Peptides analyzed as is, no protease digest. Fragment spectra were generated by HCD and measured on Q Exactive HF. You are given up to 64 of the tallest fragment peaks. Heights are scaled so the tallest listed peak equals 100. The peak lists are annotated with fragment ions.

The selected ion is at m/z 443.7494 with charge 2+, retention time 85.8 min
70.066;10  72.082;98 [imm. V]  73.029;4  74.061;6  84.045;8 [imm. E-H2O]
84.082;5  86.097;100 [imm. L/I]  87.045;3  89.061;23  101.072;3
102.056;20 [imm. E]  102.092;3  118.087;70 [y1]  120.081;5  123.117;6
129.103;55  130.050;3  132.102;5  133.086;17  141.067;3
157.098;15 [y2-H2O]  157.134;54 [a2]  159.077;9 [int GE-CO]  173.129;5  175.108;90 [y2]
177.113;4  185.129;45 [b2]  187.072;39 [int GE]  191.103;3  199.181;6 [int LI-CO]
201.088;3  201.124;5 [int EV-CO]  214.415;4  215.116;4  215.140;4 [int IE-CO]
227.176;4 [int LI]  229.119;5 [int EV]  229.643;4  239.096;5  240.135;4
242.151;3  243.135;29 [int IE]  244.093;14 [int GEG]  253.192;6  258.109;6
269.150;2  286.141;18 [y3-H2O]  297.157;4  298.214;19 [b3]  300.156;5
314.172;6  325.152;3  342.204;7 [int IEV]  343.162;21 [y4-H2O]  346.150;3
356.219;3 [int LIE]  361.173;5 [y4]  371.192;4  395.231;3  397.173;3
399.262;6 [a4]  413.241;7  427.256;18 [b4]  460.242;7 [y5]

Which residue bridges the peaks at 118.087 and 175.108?
It works out to 57.021, which fits glycine (G) (residue mass 57.021).

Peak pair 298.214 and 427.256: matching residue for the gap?
A residue mass of 129.043, that of glutamate (E), matches the observed gap of 129.042.

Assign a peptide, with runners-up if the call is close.
ALIEVGEGV
Conf.: 99%
Other possibilities: nothing close